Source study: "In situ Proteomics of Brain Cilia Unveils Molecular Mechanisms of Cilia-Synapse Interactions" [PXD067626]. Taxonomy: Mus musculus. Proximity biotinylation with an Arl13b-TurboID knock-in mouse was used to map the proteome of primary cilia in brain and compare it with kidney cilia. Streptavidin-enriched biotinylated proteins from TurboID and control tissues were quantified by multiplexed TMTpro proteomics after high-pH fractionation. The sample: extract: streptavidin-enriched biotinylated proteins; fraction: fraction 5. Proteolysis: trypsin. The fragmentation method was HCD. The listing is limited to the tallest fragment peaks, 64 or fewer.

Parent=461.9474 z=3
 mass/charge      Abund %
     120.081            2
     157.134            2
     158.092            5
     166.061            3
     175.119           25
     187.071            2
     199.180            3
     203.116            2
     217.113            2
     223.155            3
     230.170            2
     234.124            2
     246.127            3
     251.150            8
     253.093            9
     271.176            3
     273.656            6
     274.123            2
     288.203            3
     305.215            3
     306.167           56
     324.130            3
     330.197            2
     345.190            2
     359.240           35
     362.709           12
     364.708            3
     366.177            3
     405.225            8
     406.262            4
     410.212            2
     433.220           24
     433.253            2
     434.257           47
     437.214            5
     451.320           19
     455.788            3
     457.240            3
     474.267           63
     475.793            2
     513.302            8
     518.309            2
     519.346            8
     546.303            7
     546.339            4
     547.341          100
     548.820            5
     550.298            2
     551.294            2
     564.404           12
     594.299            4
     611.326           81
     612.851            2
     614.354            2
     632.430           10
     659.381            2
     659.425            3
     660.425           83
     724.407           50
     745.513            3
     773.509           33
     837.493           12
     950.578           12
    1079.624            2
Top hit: (+304.21)-ELILHDALR
Conf.: 0.99
Molecular formula: C56[13C]7H107N15[15N]2O17; Intensity explained: 84%; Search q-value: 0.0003; Source protein: Tetratricopeptide repeat protein 19, mitochondrial (Ttc19, Q8CC21); Species: Mus musculus; Measured neutral mass: 1382.820 Da; Order not fixed by the main ion series: none
Peak labels: 158.09 is y1-NH3; 175.12 is y1; 187.07 is int(DA); 223.16 is int(LH-CO); 251.15 is int(LH); 253.09 is int(HD); 271.18 is y2-NH3; 288.20 is y2; 305.22 is whole tag; 306.17 is y5²⁺; 324.13 is int(HDA); 359.24 is y3; 362.71 is y6²⁺; 366.18 is int(LHD); 406.26 is a1; 434.26 is b1; 437.21 is int(LHDA); 455.79 is b5²⁺; 457.24 is y4-NH3; 474.27 is y4; 475.79 is y8²⁺; 513.30 is b6²⁺; 519.35 is a2; 547.34 is b2; 548.82 is b7²⁺; 594.30 is y5-NH3; 611.33 is y5; 632.43 is a3; 660.43 is b3; 724.41 is y6; 745.51 is a4; 773.51 is b4; 837.49 is y7; 950.58 is y8